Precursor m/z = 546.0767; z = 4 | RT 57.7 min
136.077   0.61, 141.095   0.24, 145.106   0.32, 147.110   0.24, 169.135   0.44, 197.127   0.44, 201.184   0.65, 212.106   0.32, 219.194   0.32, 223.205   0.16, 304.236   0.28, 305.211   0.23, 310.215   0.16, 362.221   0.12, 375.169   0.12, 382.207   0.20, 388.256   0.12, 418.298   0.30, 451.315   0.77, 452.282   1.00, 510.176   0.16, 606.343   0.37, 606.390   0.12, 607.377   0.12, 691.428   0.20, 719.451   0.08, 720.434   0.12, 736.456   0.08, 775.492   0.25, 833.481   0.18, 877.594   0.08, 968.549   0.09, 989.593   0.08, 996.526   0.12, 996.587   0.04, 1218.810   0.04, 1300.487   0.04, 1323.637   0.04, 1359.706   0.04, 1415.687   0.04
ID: [iTRAQ8plex]-FPGINYPVLTPNLK[iTRAQ8plex], 90%
Elemental formula: C90[13C]14H165N23[15N]2O25
Calculated monoisotopic mass: 2180.2819 Da
Share of listed intensity explained: 41%
Cleavages seen: 6 of 13
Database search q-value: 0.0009
From protein: Hydroxymethylglutaryl-CoA lyase, mitochondrial (HMGCL, P35914)
Organism: Homo sapiens
Observed mass: 2180.278 Da
Stretches of unproven order: P2-I4, P7-T10, P11-L13
Explained peaks:
- y1, 451.315
- y4, 775.492
- y4++, 388.256
- b1, 452.282
- b4, 719.451
- b5, 833.481
- b6, 996.526
- a6, 968.549
- int. PVL, 310.215
- int. PGIN, 382.207
- Imm-Y, 136.077
- cleaved tag, 305.211

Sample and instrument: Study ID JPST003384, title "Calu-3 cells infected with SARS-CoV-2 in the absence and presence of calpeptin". Species: Homo sapiens. Experimental condition: strain: Calu-3; material: cells. The enzyme used for digestion was trypsin. The instrument in this experiment was TripleTOF 5600.